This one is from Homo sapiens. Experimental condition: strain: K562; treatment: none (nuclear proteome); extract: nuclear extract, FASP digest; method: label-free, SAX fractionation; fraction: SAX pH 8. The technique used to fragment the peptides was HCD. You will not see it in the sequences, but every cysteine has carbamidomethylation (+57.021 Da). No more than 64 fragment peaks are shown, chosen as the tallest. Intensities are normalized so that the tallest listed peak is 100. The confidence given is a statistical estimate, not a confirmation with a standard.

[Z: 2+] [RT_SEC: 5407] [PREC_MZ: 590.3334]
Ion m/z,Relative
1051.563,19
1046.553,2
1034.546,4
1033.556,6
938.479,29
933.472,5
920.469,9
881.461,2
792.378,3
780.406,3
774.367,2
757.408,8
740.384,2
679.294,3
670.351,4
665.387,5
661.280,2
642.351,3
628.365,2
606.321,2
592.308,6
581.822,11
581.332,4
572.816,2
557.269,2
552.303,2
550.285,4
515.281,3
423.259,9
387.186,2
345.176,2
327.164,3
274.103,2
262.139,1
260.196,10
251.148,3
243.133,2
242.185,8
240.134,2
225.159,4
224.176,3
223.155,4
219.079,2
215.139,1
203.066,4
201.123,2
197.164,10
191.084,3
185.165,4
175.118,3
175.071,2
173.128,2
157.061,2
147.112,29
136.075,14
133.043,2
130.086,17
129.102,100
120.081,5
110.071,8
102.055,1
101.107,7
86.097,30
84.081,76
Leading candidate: KLGTDLEYLK
Match confidence: high, 99%
Modifications: none
Elemental formula: C54H90N12O17
Precursor error: -2.1 ppm
Cleavages seen: 9 of 9
Observed mass: 1178.652 Da
Matched peaks: 147.112 y1, 260.196 y2, 423.259 y3, 552.303 y4, 665.387 y5, 780.406 y6, 881.461 y7, 938.479 y8, 1051.563 y9, 242.185 b2, 515.281 b5, 628.365 b6, 757.408 b7, 920.469 b8, 1033.556 b9, 129.102 y1-H2O, 130.086 y1-NH3, 1034.546 y9-NH3, 224.176 b2-H2O, 225.159 b2-NH3, 740.384 b7-NH3, 101.107 a1, 581.332 parent-H2O^2+, 581.822 parent-NH3^2+, 215.139 int LE-CO, 243.133 int LE, 274.103 int GTD, 387.186 int LGTD, 84.081 imm. K-NH3, 86.097 imm. L/I, 102.055 imm. E, 136.075 imm. Y